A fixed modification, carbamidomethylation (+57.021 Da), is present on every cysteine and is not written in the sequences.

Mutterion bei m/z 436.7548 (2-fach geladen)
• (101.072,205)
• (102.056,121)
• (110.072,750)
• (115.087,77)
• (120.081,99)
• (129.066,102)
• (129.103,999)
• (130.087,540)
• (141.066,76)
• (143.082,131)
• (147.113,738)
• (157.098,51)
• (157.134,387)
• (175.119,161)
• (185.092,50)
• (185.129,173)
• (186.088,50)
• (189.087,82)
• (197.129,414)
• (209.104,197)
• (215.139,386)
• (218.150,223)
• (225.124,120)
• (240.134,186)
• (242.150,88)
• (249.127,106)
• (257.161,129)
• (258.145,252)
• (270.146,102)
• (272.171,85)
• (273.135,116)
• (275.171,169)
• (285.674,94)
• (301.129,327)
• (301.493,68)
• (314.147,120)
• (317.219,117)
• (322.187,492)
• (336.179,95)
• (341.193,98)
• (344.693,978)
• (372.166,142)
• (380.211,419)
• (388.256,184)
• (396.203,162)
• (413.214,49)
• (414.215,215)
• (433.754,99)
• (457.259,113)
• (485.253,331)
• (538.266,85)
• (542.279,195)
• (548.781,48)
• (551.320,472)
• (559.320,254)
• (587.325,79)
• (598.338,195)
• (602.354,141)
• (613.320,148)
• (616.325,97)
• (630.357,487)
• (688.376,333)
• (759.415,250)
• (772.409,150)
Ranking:
  LAHYLQK [near certain]
Mods: none; Precursor mass error: +4.0 ppm; Bonds covered: 6 of 6; From protein: CTP synthase (CTPS1, A0A8V0YQ26); Protein positions: 607-613; Organism: Gallus gallus
Ions assigned: 147.11 y(1); 275.17 y(2); 388.26 y(3); 551.32 y(4); 688.38 y(5); 344.69 y(5)^2; 759.42 y(6); 380.21 y(6)^2; 185.13 b(2); 322.19 b(3); 485.25 b(4); 598.34 b(5); 129.10 y(1)-18; 130.09 y(1)-17; 257.16 y(2)-18; 258.15 y(2)-17; 336.18 y(5)-17^2; 157.13 a(2); 457.26 a(4); 209.10 int(AH); 242.15 int(LQ); 273.14 int(HY-28); 301.13 int(HY); 372.17 int(AHY); 414.22 int(HYL); 101.07 imm. Q; 110.07 imm. H

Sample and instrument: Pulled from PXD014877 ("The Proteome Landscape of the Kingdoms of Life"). Protease for the digest: trypsin. Spectra were acquired by HCD fragmentation; the instrument was Q Exactive.